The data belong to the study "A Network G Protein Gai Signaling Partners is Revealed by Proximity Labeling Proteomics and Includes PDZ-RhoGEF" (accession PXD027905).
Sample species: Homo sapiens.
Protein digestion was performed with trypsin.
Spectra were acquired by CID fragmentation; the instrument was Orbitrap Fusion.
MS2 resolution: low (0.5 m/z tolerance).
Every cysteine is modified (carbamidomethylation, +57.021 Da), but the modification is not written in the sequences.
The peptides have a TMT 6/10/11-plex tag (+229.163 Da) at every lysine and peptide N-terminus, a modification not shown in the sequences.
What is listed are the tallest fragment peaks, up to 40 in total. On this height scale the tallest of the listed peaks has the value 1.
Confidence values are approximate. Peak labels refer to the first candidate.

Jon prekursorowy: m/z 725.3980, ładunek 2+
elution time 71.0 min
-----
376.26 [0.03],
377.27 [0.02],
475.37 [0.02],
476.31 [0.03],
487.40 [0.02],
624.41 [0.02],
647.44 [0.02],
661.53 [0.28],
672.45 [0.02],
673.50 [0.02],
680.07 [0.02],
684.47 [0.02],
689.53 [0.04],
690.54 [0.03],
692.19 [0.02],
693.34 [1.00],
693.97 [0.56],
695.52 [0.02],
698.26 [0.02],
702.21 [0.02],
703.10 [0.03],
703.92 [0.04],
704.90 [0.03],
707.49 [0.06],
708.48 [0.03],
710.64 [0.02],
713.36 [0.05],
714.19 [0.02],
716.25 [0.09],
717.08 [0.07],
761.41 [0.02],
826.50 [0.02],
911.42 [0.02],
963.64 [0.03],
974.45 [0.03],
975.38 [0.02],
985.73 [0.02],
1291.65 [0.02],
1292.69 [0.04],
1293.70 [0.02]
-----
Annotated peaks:
| m/z | ion |
|---|---|
| 376.26 | y1 |
| 761.41 | y4 |
| 963.64 | y6 |
| 487.40 | b2 |
| 689.53 | b4 |
| 826.50 | b5 |
| 661.53 | a4 |
| 716.25 | precursor-H2O^2+ |
Best candidate: QEAMHTFK - fairly confident
Chemical formula: C59[13C]8H106N14[15N]2O17S; Calculated monoisotopic mass: 1448.7852 Da; Precursor error: -2.6 ppm; Intensity explained: 19%; Taxon: Homo sapiens